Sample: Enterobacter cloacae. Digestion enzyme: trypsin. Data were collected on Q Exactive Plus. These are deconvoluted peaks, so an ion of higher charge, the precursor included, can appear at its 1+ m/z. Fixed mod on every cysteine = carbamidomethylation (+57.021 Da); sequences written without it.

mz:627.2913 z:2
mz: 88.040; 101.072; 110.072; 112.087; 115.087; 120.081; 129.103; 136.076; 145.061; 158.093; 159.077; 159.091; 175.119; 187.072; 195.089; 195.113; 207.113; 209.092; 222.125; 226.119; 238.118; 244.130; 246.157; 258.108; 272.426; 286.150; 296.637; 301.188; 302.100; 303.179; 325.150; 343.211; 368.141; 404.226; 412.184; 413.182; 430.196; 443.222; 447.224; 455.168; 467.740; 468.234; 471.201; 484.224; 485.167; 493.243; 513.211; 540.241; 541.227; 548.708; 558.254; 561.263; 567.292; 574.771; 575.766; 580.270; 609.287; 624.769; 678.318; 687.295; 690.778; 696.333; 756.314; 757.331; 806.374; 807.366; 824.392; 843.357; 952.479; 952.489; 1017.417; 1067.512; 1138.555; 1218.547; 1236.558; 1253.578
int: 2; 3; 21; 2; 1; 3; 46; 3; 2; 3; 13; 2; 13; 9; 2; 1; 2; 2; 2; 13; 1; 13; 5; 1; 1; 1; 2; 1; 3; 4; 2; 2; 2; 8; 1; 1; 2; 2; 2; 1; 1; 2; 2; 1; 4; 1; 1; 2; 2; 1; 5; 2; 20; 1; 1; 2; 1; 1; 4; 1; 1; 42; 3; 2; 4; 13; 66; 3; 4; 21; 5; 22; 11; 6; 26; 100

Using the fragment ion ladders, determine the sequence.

The neutral mass of the precursor (m/z 627.2913, 2+) is 1252.568 Da.

Stepping through the y ions from the C-terminus, beginning from water plus a proton (19.018):
y1 175.119: +156.101 = R
y2 246.157: +71.038 = A
y3 303.179: +57.022 = G
y4 404.226: +101.047 = T
y5 567.292: +163.066 = Y
y6 696.333: +129.041 = E
y7 824.392: +128.059 = Q
y8 952.489: +128.097 = K
y9 1067.512: +115.023 = D
y10 1138.555: +71.043 = A
From the final y ion to the whole peptide (MH+): 115.02 = D

b fragments, read from the N-terminus, starting with one proton (1.007):
b? 187.072: +186.065 = a gap that could be W, or A + D, or E + G
b? 302.100: +115.028 = D
b? 430.196: +128.096 = K
b? 558.254: +128.058 = Q
b? 687.295: +129.041 = E

So the match is DADKQEYTGAR, and its mass works out to 1252.568 Da.

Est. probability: 0.99
Ions assigned:
prec	1253.578
y7	824.392
y6	696.333
y9	1067.512
y8	952.489
y5	567.292
a2	159.077
y7-NH3	807.366
int(DK)	244.130
y1	175.119
y10	1138.555
b2	187.072
y4	404.226
y2	246.157
b5	558.254
y3	303.179
y6-H2O	678.318
imm. Y	136.076
y1-NH3	158.093
b3	302.100
imm. Q	101.072
y10-NH3^2+	561.263
b4	430.196
b10^2+	540.241
a1	88.040
b5-NH3	541.227
y8-NH3^2+	468.234
imm. R-NH3	112.087
b6	687.295
b4-H2O	412.184
y3-NH3	286.150
int(QE)	258.108
y8-H2O^2+	467.740